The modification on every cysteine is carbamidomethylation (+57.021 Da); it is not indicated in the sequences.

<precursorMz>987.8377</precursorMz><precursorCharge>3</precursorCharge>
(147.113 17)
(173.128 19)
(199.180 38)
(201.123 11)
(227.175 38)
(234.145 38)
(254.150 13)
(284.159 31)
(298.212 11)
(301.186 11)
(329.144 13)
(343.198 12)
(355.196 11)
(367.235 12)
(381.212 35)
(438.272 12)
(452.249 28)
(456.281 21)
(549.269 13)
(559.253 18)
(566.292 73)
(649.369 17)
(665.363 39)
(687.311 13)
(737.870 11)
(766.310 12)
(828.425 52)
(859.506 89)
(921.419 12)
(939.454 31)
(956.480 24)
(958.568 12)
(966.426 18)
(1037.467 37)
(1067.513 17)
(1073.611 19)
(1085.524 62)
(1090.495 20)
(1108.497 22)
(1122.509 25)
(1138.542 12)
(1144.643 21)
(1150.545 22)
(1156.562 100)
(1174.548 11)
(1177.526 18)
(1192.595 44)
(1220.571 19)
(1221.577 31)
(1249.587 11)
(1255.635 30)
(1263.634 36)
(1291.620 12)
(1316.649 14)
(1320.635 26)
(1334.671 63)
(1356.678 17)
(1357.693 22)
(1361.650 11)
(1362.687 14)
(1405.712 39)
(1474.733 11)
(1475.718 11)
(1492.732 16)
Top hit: ILASALAQHN(deam)GDAAASLTVAEQYVNAFSK
Match probability: 95%
PTMs: deamidation on N10; Chemical formula: C130H205N35O44; Calculated mass: 2960.4880 Da; Error: +1.1 ppm; Intensity explained: 64%; Measured neutral mass: 2960.491 Da; Order taken from the database: S4-A5, L6-D12
Ions assigned:
(147.113 17) y1
(173.128 19) int SL-28
(199.180 38) a2
(201.123 11) int SL
(227.175 38) b2
(234.145 38) y2
(254.150 13) unknown
(284.159 31) unknown
(298.212 11) b3
(301.186 11) unknown
(329.144 13) int AEQ
(343.198 12) int LASA
(355.196 11) unknown
(367.235 12) b4-18
(381.212 35) y3
(438.272 12) b5-18
(452.249 28) y4
(456.281 21) b5
(549.269 13) y5-17
(559.253 18) unknown
(566.292 73) y5
(649.369 17) unknown
(665.363 39) y6
(687.311 13) unknown
(737.870 11) b16-18^2
(766.310 12) unknown
(828.425 52) y7
(859.506 89) unknown
(921.419 12) unknown
(939.454 31) y8-17
(956.480 24) y8
(958.568 12) unknown
(966.426 18) unknown
(1037.467 37) unknown
(1067.513 17) y9-18
(1073.611 19) unknown
(1085.524 62) y9
(1090.495 20) unknown
(1108.497 22) unknown
(1122.509 25) unknown
(1138.542 12) y10-18
(1144.643 21) unknown
(1150.545 22) unknown
(1156.562 100) y10
(1174.548 11) unknown
(1177.526 18) unknown
(1192.595 44) b12
(1220.571 19) unknown
(1221.577 31) unknown
(1249.587 11) unknown
(1255.635 30) y11
(1263.634 36) b13
(1291.620 12) unknown
(1316.649 14) b14-18
(1320.635 26) unknown
(1334.671 63) b14
(1356.678 17) y12
(1357.693 22) y12 M+1
(1361.650 11) unknown
(1362.687 14) unknown
(1405.712 39) b15
(1474.733 11) b16-18
(1475.718 11) b16-17
(1492.732 16) b16

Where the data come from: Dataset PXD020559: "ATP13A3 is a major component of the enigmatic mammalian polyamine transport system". The analysed material came from Cricetulus griseus. Sample details: strain: CHO cells; material: cells; extract: membrane fraction. Peptides were generated by digestion with trypsin. What were the spectra measured on? Q Exactive HF. Fragment peaks have been charge-reduced to 1+ wherever their charge could be determined.